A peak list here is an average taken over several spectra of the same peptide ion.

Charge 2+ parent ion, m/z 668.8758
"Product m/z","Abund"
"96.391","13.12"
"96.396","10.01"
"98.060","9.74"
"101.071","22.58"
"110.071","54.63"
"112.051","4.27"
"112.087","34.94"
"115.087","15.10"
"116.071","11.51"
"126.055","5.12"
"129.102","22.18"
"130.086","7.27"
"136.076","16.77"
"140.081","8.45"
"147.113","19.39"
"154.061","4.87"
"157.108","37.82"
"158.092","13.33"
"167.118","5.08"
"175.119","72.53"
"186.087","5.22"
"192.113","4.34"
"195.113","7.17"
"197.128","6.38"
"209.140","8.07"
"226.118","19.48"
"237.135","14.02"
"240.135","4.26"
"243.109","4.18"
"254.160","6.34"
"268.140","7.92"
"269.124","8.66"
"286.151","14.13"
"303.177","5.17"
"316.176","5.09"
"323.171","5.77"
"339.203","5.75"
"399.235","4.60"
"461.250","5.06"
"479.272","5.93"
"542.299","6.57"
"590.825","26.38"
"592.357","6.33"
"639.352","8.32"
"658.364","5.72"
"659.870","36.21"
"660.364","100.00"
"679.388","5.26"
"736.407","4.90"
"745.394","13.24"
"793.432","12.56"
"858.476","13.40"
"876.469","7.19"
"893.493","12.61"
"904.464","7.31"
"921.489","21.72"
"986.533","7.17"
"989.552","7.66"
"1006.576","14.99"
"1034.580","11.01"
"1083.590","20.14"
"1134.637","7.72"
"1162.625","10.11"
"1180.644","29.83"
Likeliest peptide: RPPQLSGGQLQR
Conf.: secure, 99%
Mods: none
Formula: C56H97N21O17
Calculated monoisotopic mass: 1335.7371 Da
Bonds covered: 11 of 11
Species: Escherichia coli
Order taken from the database: none
Interpreted peaks:
660.364  prec-NH3^2
175.119  y1
157.108  y1-H2O
659.870  prec-H2O^2
112.087  imm R-NH3
1180.644  y11
590.825  y11^2
101.071  imm Q
921.489  b9
1083.590  y10
226.118  int(PQ)
1006.576  a10
286.151  y2-NH3
237.135  b2-NH3
858.476  y8
158.092  y1-NH3
745.394  y7
893.493  a9
793.432  b8
1034.580  b10
1162.625  b11
1134.637  a11
904.464  b9-NH3
195.113  int(PP)
986.533  y9
542.299  y10^2
254.160  b2
592.357  b5
479.272  b4
323.171  int(PPQ)
339.203  int(PQL)
658.364  y6
679.388  b6
186.087  int(GQ)
303.177  y2
167.118  int(PP-CO)
461.250  b9^2
736.407  b7
399.235  y3-NH3
243.109  int(GGQ)

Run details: The analysed material came from Escherichia coli. Fragmentation: HCD.